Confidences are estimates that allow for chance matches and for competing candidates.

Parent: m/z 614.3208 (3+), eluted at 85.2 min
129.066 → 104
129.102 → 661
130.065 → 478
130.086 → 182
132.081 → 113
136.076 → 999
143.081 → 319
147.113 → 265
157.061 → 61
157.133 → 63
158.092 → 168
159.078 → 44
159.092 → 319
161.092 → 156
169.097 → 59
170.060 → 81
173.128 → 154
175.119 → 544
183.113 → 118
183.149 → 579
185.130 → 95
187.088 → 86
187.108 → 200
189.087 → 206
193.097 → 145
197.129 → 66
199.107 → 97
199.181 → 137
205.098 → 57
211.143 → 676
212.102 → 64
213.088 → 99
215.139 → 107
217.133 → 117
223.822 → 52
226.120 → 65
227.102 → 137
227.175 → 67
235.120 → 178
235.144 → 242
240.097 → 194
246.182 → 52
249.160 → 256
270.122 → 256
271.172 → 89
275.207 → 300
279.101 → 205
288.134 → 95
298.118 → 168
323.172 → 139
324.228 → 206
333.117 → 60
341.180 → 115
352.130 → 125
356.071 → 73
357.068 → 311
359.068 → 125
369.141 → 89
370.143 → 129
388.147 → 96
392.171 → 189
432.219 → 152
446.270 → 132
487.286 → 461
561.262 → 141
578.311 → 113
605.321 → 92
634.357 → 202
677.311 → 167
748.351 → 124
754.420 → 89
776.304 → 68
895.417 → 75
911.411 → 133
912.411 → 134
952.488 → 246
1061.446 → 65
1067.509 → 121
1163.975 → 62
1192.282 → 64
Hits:
1) STPLLYVDGFNFPDKK, probable
Elemental formula: C87H129N19O25
Theoretical neutral mass: 1839.9407 Da
Matched intensity: 32%
Cleavages seen: 7 of 15
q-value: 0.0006
Protein match: Formate dehydrogenase, alpha subunit (BG04_2031, A0A0B6AIB3)
Protein's organism: Priestia megaterium
Assigned peaks:
* 129.102 = y1-H2O
* 130.086 = y1-NH3
* 136.076 = imm. Y
* 147.113 = y1
* 161.092 = a2
* 187.108 = y3-NH3²⁺
* 189.087 = b2
* 235.144 = y4-H2O²⁺
* 275.207 = y2
* 324.228 = int PLL
* 341.180 = int PDK
* 487.286 = y4
* 634.357 = y5
* 952.488 = y8
* 1067.509 = y9

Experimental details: Species of origin: Priestia megaterium NBRC 15308 = ATCC 14581. Sample details: strain: NBRC 15308 (ATCC 14581). Protein cleavage by trypsin. Run on Q Exactive.